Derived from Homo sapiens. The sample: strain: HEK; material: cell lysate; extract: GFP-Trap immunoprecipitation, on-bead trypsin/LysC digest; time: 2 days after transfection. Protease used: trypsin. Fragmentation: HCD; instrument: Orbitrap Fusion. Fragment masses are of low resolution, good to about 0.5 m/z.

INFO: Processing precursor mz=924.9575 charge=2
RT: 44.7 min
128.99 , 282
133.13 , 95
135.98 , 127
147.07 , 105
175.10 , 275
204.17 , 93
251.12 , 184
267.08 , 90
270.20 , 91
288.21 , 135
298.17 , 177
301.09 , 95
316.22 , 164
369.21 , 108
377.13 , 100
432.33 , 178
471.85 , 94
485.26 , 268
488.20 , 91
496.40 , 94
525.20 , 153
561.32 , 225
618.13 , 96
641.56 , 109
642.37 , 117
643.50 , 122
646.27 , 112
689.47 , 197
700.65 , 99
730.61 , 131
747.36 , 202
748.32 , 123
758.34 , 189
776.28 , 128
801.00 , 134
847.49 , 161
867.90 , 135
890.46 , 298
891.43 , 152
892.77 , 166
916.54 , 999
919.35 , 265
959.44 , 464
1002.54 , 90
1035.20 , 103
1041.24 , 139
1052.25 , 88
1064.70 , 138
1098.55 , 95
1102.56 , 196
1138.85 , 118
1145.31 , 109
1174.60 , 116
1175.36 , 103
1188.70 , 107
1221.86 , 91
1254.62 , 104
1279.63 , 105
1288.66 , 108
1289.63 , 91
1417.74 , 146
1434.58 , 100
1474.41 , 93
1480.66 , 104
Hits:
- RGYQLEPDLSEEVSAR [fairly confident]
Chemical formula: C78H125N23O29; Share of listed intensity explained: 28%; Cleavages seen: 6 of 15; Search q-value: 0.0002; Source protein: Sentrin-specific protease 2 (SENP2, Q9HC62); Location: 313-328; Precursor neutral mass: 1847.900 Da; Residues the ladder does not order: R1-Y3, Q4-E6, P7-D8, L9-E11, V13-A15
Assigned peaks:
128.99 , 282 "?"
133.13 , 95 "?"
135.98 , 127 "imm. Y"
147.07 , 105 "?"
175.10 , 275 "y1"
204.17 , 93 "?"
251.12 , 184 "?"
267.08 , 90 "?"
270.20 , 91 "?"
288.21 , 135 "?"
298.17 , 177 "?"
301.09 , 95 "?"
316.22 , 164 "?"
369.21 , 108 "?"
377.13 , 100 "b3"
432.33 , 178 "y4"
471.85 , 94 "?"
485.26 , 268 "?"
488.20 , 91 "b4-NH3"
496.40 , 94 "?"
525.20 , 153 "?"
561.32 , 225 "y5"
618.13 , 96 "?"
641.56 , 109 "?"
642.37 , 117 "?"
643.50 , 122 "?"
646.27 , 112 "?"
689.47 , 197 "?"
700.65 , 99 "?"
730.61 , 131 "?"
747.36 , 202 "b6"
748.32 , 123 "b6 13C"
758.34 , 189 "?"
776.28 , 128 "?"
801.00 , 134 "?"
847.49 , 161 "?"
867.90 , 135 "?"
890.46 , 298 "y8"
891.43 , 152 "y8 13C"
892.77 , 166 "?"
916.54 , 999 "?"
919.35 , 265 "?"
959.44 , 464 "b8"
1002.54 , 90 "?"
1035.20 , 103 "?"
1041.24 , 139 "?"
1052.25 , 88 "?"
1064.70 , 138 "?"
1098.55 , 95 "?"
1102.56 , 196 "y10"
1138.85 , 118 "?"
1145.31 , 109 "?"
1174.60 , 116 "?"
1175.36 , 103 "?"
1188.70 , 107 "?"
1221.86 , 91 "?"
1254.62 , 104 "?"
1279.63 , 105 "?"
1288.66 , 108 "b11"
1289.63 , 91 "b11 13C"
1417.74 , 146 "b12"
1434.58 , 100 "?"
1474.41 , 93 "?"
1480.66 , 104 "?"